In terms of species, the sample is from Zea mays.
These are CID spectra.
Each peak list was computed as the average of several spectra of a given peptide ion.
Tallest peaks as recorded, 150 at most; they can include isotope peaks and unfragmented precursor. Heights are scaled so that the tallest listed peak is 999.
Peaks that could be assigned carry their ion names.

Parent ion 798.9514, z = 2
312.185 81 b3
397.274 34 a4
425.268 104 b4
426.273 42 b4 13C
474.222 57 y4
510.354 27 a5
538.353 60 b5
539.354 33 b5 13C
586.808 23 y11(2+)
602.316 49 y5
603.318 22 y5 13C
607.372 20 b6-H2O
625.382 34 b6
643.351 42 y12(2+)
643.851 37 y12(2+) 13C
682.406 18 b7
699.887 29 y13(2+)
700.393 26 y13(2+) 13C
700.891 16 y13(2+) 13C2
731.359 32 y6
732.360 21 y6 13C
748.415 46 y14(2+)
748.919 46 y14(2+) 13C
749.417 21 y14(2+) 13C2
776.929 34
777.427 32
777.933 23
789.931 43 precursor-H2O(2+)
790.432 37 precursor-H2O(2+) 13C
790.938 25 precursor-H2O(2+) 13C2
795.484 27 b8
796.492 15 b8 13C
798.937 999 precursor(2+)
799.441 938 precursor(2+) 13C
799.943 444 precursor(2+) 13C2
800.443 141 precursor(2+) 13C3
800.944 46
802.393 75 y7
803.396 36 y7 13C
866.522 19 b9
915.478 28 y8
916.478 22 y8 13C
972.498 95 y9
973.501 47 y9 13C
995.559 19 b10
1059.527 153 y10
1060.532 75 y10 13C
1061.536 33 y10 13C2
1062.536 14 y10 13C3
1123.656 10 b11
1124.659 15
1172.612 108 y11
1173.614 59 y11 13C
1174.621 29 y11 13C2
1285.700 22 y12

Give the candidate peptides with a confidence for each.
TPLIISGLAEKPSDR (near certain, 99%)